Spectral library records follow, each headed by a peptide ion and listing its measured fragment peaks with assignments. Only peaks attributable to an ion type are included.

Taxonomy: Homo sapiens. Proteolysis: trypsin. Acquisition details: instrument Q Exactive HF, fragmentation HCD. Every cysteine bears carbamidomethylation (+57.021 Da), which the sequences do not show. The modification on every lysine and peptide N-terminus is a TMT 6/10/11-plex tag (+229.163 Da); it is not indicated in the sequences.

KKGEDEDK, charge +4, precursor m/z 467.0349
* peak_mz 230.17; height 999; ann whole tag
* peak_mz 376.28; height 541; ann y(1)
* peak_mz 377.59; height 94; ann b(4)(3+)
* peak_mz 415.93; height 464; ann b(5)(3+)
* peak_mz 458.94; height 70; ann b(6)(3+)
* peak_mz 491.30; height 178; ann y(2)
* peak_mz 497.29; height 220; ann b(7)(3+)
* peak_mz 544.33; height 104; ann internal-KGE
* peak_mz 602.33; height 61; ann y(3)-18
* peak_mz 620.35; height 334; ann y(3)
* peak_mz 623.39; height 168; ann b(5)(2+)
* peak_mz 639.85; height 80; ann y(7)(2+)
* peak_mz 735.37; height 128; ann y(4)
* peak_mz 745.43; height 116; ann b(7)(2+)
* peak_mz 921.44; height 119; ann y(6)
Probability correct: 0.99

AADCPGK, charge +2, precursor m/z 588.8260
* peak_mz 133.04; height 29; ann imm C(cam)
* peak_mz 230.17; height 999; ann whole tag
* peak_mz 273.21; height 195; ann a(1)
* peak_mz 301.21; height 259; ann b(1)
* peak_mz 344.25; height 79; ann a(2)
* peak_mz 347.10; height 14; ann internal-ADC
* peak_mz 372.24; height 132; ann b(2)
* peak_mz 376.28; height 183; ann y(1)
* peak_mz 415.29; height 52; ann y(2)-18
* peak_mz 433.30; height 86; ann y(2)
* peak_mz 487.27; height 785; ann b(3)
* peak_mz 530.35; height 518; ann y(3)
* peak_mz 619.31; height 180; ann a(4)
* peak_mz 647.30; height 216; ann b(4)
* peak_mz 672.37; height 20; ann y(4)-18
* peak_mz 673.35; height 38; ann y(4)-17
* peak_mz 690.38; height 396; ann y(4)
* peak_mz 744.35; height 18; ann b(5)
* peak_mz 801.38; height 29; ann b(6)
* peak_mz 805.41; height 66; ann y(5)
* peak_mz 876.44; height 117; ann y(6)
Probability correct: 0.99

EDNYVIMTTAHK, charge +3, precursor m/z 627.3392
* peak_mz 110.07; height 470; ann imm H
* peak_mz 136.08; height 558; ann imm Y
* peak_mz 181.11; height 33; ann internal-AH-28
* peak_mz 209.10; height 75; ann internal-AH
* peak_mz 230.17; height 915; ann whole tag
* peak_mz 257.17; height 229; ann y(2)(2+)
* peak_mz 292.69; height 40; ann y(3)(2+)
* peak_mz 359.21; height 68; ann b(1)
* peak_mz 376.28; height 863; ann y(1)
* peak_mz 474.24; height 268; ann b(2)
* peak_mz 513.34; height 395; ann y(2)
* peak_mz 560.29; height 65; ann a(3)
* peak_mz 584.37; height 189; ann y(3)
* peak_mz 588.28; height 795; ann b(3)
* peak_mz 723.35; height 409; ann a(4)
* peak_mz 751.35; height 999; ann b(4)
* peak_mz 786.47; height 136; ann y(5)
* peak_mz 822.42; height 141; ann a(5)
* peak_mz 850.41; height 677; ann b(5)
* peak_mz 917.51; height 81; ann y(6)
* peak_mz 963.50; height 226; ann b(6)
Probability correct: 0.99